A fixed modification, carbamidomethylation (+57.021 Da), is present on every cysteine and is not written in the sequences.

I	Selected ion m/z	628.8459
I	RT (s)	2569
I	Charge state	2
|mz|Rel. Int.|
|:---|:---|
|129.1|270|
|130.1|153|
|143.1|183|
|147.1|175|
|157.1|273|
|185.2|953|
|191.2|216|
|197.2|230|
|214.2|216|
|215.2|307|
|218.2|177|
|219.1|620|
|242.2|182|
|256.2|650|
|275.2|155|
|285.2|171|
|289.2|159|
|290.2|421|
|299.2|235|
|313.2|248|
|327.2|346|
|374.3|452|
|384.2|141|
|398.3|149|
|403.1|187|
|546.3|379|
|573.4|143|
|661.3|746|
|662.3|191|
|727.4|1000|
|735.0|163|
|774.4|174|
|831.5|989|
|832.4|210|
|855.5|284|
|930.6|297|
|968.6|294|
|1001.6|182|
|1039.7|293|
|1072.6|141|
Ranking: {"IAAAVGIN(+0.98)GDVGAK": "99%"}
Mass error: +0.0 ppm
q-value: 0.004
Observed mass: 1255.677 Da
Residues the ladder does not order: I1-A2, G9-D10
Marked peaks: y1-H2O+ 129.1 | y1+ 147.1 | a2+ 157.1 | b2+ 185.2 | y2+ 218.2 | b3+ 256.2 | y3+ 275.2 | a4+ 299.2 | b4+ 327.2 | y4+ 374.3 | a5+ 398.3 | y6+ 546.3 | y7+ 661.3 | y7+ isotope 662.3 | y8+ 774.4 | y9+ 831.5 | y9+ isotope 832.4 | a10+ 855.5 | y10+ 930.6 | y11+ 1001.6 | b12+ 1039.7 | y12+ 1072.6

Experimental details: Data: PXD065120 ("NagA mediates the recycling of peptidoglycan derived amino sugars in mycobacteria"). Derived from Mycolicibacterium smegmatis. Conditions of this sample: material: whole cells; medium: Middlebrook 7H9; time: mid-exponential phase (OD600 0.8); genotype: wild type. Proteins were proteolysed with trypsin. Mass spectrometer: Orbitrap Fusion. Fragment m/z values are accurate only to about 0.5.